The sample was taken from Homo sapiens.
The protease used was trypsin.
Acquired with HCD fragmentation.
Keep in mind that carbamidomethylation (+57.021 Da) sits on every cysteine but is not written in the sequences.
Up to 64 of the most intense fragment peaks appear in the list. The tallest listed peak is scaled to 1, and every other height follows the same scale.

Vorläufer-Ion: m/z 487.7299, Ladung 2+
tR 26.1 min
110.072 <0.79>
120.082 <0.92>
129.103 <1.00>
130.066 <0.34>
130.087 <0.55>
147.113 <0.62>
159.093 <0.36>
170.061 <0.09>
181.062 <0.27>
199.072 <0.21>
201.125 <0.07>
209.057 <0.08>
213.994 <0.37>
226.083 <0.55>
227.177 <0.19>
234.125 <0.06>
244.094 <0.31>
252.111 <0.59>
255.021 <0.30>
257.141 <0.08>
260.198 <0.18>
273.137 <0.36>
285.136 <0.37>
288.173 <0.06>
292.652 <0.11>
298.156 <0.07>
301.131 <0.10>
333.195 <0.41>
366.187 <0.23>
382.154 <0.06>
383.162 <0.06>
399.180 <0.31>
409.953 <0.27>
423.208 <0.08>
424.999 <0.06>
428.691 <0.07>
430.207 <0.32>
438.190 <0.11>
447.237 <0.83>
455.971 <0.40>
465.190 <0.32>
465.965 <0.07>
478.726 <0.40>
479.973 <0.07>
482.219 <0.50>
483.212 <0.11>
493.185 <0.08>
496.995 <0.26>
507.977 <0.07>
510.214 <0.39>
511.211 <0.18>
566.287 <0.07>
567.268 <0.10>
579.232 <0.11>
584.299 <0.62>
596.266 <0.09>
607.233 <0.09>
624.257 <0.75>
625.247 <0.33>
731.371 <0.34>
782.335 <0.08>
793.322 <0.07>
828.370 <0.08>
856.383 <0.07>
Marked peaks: 110.072: H immonium; 120.082: F immonium; 129.103: y1-18; 130.087: y1-17; 147.113: y1; 159.093: W immonium; 226.083: b2-18; 244.094: b2; 252.111: internal-HN; 257.141: internal-FH-28; 273.137: internal-NW-28; 285.136: internal-FH; 292.652: y4(2+); 301.131: internal-NW; 333.195: y2; 366.187: y5(2+); 399.180: internal-NFH; 423.208: y6(2+); 430.207: y3-17; 438.190: internal-HNW; 447.237: y3; 478.726: prec-18(2+); 510.214: b4-18; 566.287: y4-18; 567.268: y4-17; 584.299: y4; 624.257: b5-18; 731.371: y5
Suggested sequence: ENFHNWK
Confidence: secure, 99%
Bonds covered: 6 of 6; Protein: dTDP-D-glucose 4,6-dehydratase (TGDS, O95455); Taxon: Homo sapiens; Order taken from the database: none